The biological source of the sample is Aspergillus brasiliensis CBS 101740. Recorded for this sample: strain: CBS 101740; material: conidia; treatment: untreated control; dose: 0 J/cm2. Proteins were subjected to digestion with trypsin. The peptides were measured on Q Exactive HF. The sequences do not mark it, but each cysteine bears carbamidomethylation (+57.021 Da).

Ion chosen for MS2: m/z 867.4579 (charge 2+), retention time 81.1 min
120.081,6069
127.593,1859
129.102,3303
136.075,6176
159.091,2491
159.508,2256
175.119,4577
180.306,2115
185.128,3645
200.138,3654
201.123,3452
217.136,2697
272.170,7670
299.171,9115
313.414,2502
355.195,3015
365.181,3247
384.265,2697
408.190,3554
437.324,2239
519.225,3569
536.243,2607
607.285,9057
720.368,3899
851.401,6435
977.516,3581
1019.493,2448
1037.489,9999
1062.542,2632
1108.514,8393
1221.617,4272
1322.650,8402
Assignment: LANITLAWMIAQCTK 99%
Modifications: only the fixed ones | Calculated mass: 1732.9004 Da | Precursor mass error: +0.5 ppm | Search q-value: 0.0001 | Neutral mass: 1732.901 Da
Labelled peaks: 129.10 = y1-H2O; 159.09 = immonium W; 185.13 = b2; 299.17 = b3; 408.19 = y3; 519.23 = y4-NH3; 536.24 = y4; 607.29 = y5; 720.37 = y6; 851.40 = y7; 1037.49 = y8; 1108.51 = y9; 1221.62 = y10; 1322.65 = y11